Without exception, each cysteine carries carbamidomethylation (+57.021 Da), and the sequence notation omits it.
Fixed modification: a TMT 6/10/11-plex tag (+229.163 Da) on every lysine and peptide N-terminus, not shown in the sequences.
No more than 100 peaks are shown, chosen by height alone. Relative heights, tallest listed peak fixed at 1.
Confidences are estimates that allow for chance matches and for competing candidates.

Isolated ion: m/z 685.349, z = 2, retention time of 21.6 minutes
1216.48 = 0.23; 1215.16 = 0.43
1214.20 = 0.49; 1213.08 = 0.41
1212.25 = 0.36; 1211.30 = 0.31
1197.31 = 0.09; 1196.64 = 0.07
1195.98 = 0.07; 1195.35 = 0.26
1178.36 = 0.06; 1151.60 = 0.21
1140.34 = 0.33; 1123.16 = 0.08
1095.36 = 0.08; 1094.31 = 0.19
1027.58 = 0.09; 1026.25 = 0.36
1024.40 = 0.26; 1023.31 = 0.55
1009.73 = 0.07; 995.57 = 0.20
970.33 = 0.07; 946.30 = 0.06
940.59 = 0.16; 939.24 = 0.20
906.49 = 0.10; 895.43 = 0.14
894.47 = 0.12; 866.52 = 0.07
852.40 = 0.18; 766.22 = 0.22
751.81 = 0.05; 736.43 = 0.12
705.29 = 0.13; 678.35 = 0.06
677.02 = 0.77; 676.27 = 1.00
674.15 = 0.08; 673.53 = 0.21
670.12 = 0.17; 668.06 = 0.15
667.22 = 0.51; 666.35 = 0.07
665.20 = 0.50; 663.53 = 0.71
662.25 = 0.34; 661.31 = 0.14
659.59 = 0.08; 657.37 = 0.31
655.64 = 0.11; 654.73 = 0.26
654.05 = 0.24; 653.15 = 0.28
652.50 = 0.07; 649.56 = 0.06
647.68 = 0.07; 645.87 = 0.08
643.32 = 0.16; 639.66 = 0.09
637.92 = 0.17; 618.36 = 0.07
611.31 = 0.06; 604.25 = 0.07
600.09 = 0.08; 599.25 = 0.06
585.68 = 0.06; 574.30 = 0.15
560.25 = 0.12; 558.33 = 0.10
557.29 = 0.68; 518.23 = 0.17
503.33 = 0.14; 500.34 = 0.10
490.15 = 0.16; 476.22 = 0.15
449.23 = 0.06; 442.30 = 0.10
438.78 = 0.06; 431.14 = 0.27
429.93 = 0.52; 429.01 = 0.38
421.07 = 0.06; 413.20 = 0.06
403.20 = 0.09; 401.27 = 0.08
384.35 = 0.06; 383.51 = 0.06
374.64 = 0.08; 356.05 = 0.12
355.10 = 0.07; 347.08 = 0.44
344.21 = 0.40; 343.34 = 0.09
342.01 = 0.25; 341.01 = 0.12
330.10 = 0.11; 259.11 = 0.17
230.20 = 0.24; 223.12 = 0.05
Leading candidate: NSSFTQEATR, 99%
Modifications: only the fixed ones
Formula: C54[13C]4H93N16[15N]O21
Monoisotopic mass: 1368.6836 Da
Bonds covered: 9 of 9
Protein match: Tyrosine-protein phosphatase non-receptor type 4 (Ptpn4, Q9WU22)
Residues: 401-410
Stretches of unproven order: none
Interpreted peaks: y3 (347.08); y4 (476.22); y5 (604.25); y6 (705.29); y7 (852.40); y8 (939.24); y9 (1026.25); b1 (344.21); b3 (518.23); b4 (665.20); b5 (766.22); b6 (894.47); b7 (1023.31); b8 (1094.31); b9 (1195.35); y3-NH3 (330.10); b2-H2O (413.20); b9-NH3 (1178.36); a2 (403.20); a3 (490.15); prec-H2O^2+ (676.27); b4 isotope (666.35); b7 isotope (1024.40); b8 isotope (1095.36)

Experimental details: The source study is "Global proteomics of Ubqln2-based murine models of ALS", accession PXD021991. The study covers Homo sapiens and Mus musculus. Sample details: material: hippocampus; tmt channels: Ubqln2 knockout and wild type littermates mixed; method: TMT10-plex SPS-MS3, Orbitrap Fusion; fraction: 10. The proteins underwent trypsin digestion. Peptides were fragmented with CID. Fragment masses are of low resolution, good to about 0.5 m/z.